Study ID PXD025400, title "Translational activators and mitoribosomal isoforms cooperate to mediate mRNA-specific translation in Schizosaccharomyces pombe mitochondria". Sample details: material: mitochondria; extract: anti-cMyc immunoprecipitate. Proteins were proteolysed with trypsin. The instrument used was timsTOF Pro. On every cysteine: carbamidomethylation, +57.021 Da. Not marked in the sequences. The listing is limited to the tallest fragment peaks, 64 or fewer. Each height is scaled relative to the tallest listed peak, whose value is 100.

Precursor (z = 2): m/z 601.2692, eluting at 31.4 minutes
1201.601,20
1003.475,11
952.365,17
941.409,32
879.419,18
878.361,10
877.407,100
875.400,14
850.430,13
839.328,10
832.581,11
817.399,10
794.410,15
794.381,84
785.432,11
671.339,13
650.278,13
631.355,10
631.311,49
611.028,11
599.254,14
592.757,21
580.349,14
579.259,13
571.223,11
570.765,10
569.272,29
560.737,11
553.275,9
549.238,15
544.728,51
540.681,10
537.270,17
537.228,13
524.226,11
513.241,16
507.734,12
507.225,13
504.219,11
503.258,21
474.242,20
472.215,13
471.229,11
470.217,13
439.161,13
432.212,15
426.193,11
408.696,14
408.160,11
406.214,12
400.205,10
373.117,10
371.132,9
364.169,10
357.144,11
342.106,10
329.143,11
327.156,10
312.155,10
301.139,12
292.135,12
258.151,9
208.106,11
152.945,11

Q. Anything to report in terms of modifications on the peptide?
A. Yes, the peptide has oxidation on M2 and oxidation on M3.

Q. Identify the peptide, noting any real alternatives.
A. LM(ox)M(ox)YQAQER
Certainty: 99%

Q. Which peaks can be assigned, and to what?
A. internal AQE = 329.143, b(3) = 408.160, y(3) = 432.212, internal M(ox)YQ = 439.161, y(4) = 503.258, b(4)-CH4SO = 507.225, y(8) 2+ = 544.728, precursor-CH4SO 2+ = 569.272, b(4) = 571.223, precursor-NH3 2+ = 592.757, y(5) = 631.311, y(6) = 794.381, y(7)-CH4SO = 877.407, y(7) = 941.409

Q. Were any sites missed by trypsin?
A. Zero missed sites.